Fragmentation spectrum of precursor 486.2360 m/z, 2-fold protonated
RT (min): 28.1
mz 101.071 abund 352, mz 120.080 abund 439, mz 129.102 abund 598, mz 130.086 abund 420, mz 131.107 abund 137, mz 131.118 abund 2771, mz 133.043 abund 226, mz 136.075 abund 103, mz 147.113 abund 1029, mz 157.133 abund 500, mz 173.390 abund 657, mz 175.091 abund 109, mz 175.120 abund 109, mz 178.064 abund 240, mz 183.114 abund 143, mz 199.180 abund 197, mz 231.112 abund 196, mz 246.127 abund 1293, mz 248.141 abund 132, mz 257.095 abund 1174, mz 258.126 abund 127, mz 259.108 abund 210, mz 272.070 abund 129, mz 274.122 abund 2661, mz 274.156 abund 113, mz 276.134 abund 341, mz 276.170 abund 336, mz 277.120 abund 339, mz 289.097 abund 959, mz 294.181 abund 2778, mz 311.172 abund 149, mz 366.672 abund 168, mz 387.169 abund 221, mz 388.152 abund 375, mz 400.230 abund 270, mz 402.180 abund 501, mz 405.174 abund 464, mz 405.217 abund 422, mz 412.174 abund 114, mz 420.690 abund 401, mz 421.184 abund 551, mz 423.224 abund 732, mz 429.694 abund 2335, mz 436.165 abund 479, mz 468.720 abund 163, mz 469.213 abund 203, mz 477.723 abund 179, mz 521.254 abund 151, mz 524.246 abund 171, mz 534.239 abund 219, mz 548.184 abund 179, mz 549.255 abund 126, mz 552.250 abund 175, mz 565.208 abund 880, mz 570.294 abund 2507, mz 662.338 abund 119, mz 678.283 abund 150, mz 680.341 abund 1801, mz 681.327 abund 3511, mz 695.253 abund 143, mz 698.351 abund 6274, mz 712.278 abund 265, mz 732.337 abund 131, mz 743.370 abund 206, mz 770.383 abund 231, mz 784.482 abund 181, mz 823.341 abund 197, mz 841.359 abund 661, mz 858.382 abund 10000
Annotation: y1 (147.113), y2 (294.181), y3 (423.224), y4 (570.294), y5 (698.351), y6 (858.382), y6^2+ (429.694), b2 (274.122), b3 (402.180), b4 (549.255), y1-H2O (129.102), y1-NH3 (130.086), y2-H2O (276.170), y3-H2O (405.217), y5-H2O (680.341), y5-NH3 (681.327), y6-NH3 (841.359), y6-H2O^2+ (420.690), y6-NH3^2+ (421.184), a2 (246.127), a4 (521.254), precursor-NH3^2+ (477.723), internal-QF-CO (248.141), internal-FE-H2O (259.108), internal-QF (276.134), internal-FE (277.120), internal-C(cam)Q (289.097), internal-QFE-H2O (387.169), internal-QFE (405.174), internal-C(cam)QF (436.165), internal-C(cam)QFE (565.208), Q immonium (101.071), F immonium (120.080), C(cam) immonium (133.043)
Call: LC(cam)QFEFK (confidence 99%)
Formula: C45H66N10O12S
Calculated monoisotopic mass: 970.4582 Da
Share of listed intensity explained: 81%
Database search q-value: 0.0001
From protein: Uncharacterized protein (FEAC_07730, A0A0D8FWN4)
Taxon: Ferrimicrobium acidiphilum

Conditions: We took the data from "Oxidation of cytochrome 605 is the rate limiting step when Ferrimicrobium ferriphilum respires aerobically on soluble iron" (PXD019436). The sample analysed here came from Ferrimicrobium acidiphilum DSM 19497. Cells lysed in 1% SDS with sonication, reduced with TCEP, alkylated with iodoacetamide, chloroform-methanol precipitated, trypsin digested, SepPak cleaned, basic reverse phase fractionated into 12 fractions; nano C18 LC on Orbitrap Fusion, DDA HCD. Recorded for this sample: run type: fraction series; strain: DSM 19497; material: cells; fraction: basic reverse phase fraction 09. enzyme=trypsin. Instrument: Orbitrap Fusion, HCD.